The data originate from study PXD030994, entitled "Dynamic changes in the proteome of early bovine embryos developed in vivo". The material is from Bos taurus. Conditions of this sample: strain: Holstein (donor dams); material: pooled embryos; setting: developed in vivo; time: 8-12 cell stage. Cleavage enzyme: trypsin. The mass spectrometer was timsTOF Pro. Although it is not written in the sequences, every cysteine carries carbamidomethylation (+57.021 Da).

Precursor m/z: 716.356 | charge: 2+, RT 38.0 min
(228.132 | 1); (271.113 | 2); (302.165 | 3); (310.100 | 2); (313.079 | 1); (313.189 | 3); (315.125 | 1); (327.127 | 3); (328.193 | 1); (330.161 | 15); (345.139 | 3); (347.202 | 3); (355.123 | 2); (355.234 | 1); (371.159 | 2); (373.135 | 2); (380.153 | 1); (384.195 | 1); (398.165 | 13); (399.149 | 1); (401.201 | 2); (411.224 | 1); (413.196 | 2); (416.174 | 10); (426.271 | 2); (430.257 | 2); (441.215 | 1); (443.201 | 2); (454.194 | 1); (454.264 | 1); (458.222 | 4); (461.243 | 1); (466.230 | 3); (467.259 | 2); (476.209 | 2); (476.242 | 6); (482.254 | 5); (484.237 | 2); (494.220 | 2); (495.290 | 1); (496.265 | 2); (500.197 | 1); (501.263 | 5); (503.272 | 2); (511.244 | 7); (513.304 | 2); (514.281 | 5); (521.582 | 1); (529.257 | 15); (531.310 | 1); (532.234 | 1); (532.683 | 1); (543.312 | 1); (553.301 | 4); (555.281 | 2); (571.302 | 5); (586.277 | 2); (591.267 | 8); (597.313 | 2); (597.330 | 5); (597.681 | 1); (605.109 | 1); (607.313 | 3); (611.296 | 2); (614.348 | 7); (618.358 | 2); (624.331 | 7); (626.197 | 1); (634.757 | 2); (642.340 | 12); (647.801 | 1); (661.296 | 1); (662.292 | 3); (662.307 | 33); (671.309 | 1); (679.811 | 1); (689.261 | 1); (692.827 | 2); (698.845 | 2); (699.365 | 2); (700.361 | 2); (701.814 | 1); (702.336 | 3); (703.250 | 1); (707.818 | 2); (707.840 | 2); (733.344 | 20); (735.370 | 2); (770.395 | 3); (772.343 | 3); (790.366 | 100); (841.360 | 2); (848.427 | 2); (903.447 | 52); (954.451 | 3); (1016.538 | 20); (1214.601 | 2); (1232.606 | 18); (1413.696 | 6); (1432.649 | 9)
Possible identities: {"AQSELLGAADEATR": 0.99}
PTMs: none
Bond coverage: 9 of 13
Protein match: ATP synthase F(1) complex subunit delta, mitochondrial (ATP5F1D, P05630)
Stretches of unproven order: A1-Q2, S3-E4, A12-R14
Marked peaks: 327.127 (internal QSE-H2O); 330.161 (internal SEL); 345.139 (internal QSE); 347.202 (y3); 355.234 (internal LLGA); 398.165 (b4-H2O); 399.149 (b4-NH3); 416.174 (b4); 458.222 (internal QSEL); 476.242 (y4); 501.263 (a5); 511.244 (b5-H2O); 529.257 (b5); 591.267 (y5); 614.348 (a6); 624.331 (b6-H2O); 642.340 (b6); 662.307 (y6); 699.365 (b7); 707.840 (p-NH3++); 733.344 (y7); 770.395 (b8); 772.343 (y8-H2O); 790.366 (y8); 903.447 (y9); 1016.538 (y10); 1214.601 (y12-H2O); 1232.606 (y12)